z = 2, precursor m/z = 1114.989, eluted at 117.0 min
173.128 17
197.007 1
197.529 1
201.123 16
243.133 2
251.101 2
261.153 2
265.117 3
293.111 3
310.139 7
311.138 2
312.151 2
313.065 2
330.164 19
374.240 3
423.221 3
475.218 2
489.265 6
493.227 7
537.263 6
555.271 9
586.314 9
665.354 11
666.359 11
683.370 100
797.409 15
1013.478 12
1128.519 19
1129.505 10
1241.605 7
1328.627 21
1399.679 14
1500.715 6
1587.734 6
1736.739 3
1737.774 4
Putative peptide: SLEYC(+45.99)STASIDSENPPDLNK [99%]
Molecular formula: C92H145N23O37S2
Share of listed intensity explained: 92%
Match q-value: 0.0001
Protein match: DNA-dependent protein kinase catalytic subunit (PRKDC, P78527)
Location: 3010-3029
Species: Homo sapiens
Identified fragments: 173.13 (a2), 201.12 (b2), 243.13 (internal LE), 261.15 (y2), 265.12 (internal EY-CO), 293.11 (internal EY), 310.14 (internal PPD), 312.15 (b3-H2O), 313.07 (internal YC(+45.99)), 330.16 (b3), 374.24 (y3), 423.22 (internal PPDL), 475.22 (b4-H2O), 489.27 (y4), 493.23 (b4), 537.26 (internal PPDLN), 586.31 (y5), 665.35 (y6-H2O), 666.36 (y6-NH3), 683.37 (y6), 797.41 (y7), 1013.48 (y9), 1128.52 (y10), 1241.61 (y11), 1328.63 (y12), 1399.68 (y13), 1500.72 (y14), 1587.73 (y15), 1736.74 (y16)

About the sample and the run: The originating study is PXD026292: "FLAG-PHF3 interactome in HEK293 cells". The sample derives from Homo sapiens. The sample: strain: HEK293T; material: cells (anti-FLAG immunoprecipitate); time: 48 h after transfection; extract: glycine eluate, trypsin digest. enzyme=trypsin. Mass spectrometer Q Exactive, fragmentation HCD.